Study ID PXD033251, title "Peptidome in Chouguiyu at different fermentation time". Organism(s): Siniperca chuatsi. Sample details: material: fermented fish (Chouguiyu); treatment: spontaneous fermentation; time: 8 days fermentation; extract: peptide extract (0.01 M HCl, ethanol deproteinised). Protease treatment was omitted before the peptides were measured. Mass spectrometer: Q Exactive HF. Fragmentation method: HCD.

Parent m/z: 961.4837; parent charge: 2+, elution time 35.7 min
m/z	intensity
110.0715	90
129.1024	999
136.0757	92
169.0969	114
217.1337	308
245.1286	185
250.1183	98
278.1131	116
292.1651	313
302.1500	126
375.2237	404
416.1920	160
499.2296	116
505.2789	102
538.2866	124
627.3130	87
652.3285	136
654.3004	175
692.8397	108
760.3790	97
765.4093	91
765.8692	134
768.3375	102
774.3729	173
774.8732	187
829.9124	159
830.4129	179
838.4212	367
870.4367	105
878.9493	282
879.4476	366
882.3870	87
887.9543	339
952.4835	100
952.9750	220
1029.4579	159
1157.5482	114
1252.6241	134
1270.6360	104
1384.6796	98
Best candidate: PFGNTHNNFKLNYKVE
How sure: very high, 99%
Alternatives: none
Formula: C88H128N24O25 | Calculated mass: 1920.9482 Da | Intensity explained: 82% | Backbone bonds with an ion: 13 of 15 | Measured neutral mass: 1920.953 Da | Stretches of unproven order: P1-F2, T5-H6
Peak annotations:
110.0715	90	immonium H
129.1024	999	?
136.0757	92	immonium Y
169.0969	114	?
217.1337	308	a2
245.1286	185	b2
250.1183	98	internal NY-CO
278.1131	116	internal NY
292.1651	313	internal YK
302.1500	126	b3
375.2237	404	y3
416.1920	160	b4
499.2296	116	b5-H2O
505.2789	102	internal NYKV
538.2866	124	y4
627.3130	87	b11-NH3++
652.3285	136	y5
654.3004	175	b6
692.8397	108	b12++
760.3790	97	?
765.4093	91	y6
765.8692	134	b13-NH3++
768.3375	102	b7
774.3729	173	b13++
774.8732	187	b13++ isotope
829.9124	159	b14-NH3++
830.4129	179	y14-H2O++
838.4212	367	b14++
870.4367	105	?
878.9493	282	b15-H2O++
879.4476	366	b15-NH3++
882.3870	87	b8
887.9543	339	b15++
952.4835	100	parent-H2O++
952.9750	220	parent-NH3++
1029.4579	159	b9
1157.5482	114	b10
1252.6241	134	b11-H2O
1270.6360	104	b11
1384.6796	98	b12